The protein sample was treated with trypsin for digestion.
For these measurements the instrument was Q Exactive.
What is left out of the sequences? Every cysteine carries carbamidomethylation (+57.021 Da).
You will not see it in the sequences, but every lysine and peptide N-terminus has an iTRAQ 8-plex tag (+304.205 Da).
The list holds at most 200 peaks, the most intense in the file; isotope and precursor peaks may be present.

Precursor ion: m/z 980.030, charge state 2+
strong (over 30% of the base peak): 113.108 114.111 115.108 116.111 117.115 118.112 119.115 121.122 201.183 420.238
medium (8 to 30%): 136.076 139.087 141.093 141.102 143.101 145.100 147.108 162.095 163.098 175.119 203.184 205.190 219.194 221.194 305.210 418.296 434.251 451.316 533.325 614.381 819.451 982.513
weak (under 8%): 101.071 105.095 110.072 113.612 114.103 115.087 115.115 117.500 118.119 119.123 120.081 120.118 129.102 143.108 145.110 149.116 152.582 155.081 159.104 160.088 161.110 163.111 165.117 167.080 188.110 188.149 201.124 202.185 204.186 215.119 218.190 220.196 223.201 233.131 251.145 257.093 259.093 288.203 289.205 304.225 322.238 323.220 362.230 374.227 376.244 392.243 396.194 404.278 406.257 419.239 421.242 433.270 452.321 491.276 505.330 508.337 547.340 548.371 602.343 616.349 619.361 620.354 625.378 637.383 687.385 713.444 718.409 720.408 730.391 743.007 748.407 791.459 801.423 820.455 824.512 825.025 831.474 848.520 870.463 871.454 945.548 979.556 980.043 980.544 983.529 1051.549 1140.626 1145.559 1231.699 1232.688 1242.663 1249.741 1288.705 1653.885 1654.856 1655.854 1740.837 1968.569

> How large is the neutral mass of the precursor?
(m/z − 1.00728) × 2 = 1958.045 Da.

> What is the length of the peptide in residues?
Residue count: 11.

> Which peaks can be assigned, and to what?
immonium Q = 101.071, reporter ion = 113.108, reporter ion = 114.103, reporter ion = 114.111, reporter ion = 115.108, reporter ion = 115.115, reporter ion = 116.111, reporter ion = 117.115, reporter ion = 118.112, reporter ion = 118.119, reporter ion = 119.115, reporter ion = 120.118, reporter ion = 121.122, immonium Y = 136.076, whole tag = 305.210, a1 = 392.243, b1 = 420.238, b1 isotope = 421.242, y1 = 451.316, y1 isotope = 452.321, a2 = 505.330, b2 = 533.325, b3-H2O = 602.343, y2 = 614.381, b3 = 620.354, y3 = 713.444, b4-H2O = 730.391, b4 = 748.407, a5 = 791.459, b5 = 819.451, b5 isotope = 820.455, b6 = 982.513, y6 = 1140.626, b7 = 1145.559

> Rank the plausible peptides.
DISQAYYTVYK
Assignment confidence: very strong

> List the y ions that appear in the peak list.
y1, y2, y3 and y6.

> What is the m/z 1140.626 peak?
The peak at m/z 1140.626 belongs to y6, i.e. the last 6 residues (YYTVYK), charge 1+.

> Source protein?
Annexin A3 (ANXA3, P12429), residues 127 to 137.